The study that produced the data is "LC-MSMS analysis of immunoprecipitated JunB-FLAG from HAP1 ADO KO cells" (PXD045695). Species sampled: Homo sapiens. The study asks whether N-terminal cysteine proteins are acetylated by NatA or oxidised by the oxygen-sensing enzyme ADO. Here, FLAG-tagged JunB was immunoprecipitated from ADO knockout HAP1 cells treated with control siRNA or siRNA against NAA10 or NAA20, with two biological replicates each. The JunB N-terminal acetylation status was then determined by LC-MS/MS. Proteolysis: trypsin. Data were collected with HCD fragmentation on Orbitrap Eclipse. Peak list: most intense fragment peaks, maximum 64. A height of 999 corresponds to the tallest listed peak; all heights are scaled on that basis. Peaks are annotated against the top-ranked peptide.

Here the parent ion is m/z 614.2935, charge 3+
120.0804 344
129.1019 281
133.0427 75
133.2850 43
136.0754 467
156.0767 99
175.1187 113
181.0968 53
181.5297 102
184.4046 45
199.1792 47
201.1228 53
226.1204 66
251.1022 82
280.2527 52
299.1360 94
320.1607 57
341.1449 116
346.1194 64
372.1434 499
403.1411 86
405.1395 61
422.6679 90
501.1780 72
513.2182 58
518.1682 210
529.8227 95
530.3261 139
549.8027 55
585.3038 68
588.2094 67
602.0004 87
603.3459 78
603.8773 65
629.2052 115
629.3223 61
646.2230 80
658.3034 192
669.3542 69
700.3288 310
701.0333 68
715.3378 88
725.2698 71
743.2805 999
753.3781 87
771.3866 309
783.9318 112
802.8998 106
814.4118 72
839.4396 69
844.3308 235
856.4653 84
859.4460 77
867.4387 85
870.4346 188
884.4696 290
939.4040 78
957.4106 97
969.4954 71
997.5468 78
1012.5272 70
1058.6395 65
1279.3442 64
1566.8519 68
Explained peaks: 156.0767 = y1; 403.1411 = y3; 518.1682 = y4; 646.2230 = y5; 743.2805 = y6; 372.1434 = y6²⁺; 844.3308 = y7; 422.6679 = y7²⁺; 957.4106 = y8; 658.3034 = b7; 771.3866 = b8; 884.4696 = b9; 997.5468 = b10; 629.2052 = y5-NH3; 725.2698 = y6-H2O; 939.4040 = y8-H2O; 753.3781 = b8-H2O; 867.4387 = b9-NH3; 226.1204 = PQ internal; 341.1449 = PQD internal; 346.1194 = C[Carbamidomethyl]GQ internal; 501.1780 = PQDC[Carbamidomethyl] internal; 588.2094 = PQDC[Carbamidomethyl]S internal; 133.0427 = imm. C(cam)
Rank 1: AGLC[Carbamidomethyl]GQALLLTPQDC[Carbamidomethyl]SH
Probability correct: 99%
Alternatives: nothing close
Formula: C76H125N23O26S2
Calculated mass: 1839.8608 Da
Precursor mass error: -1.1 ppm
Source protein: Actin maturation protease (ACTMAP, Q5BKX5)
Neutral mass: 1839.859 Da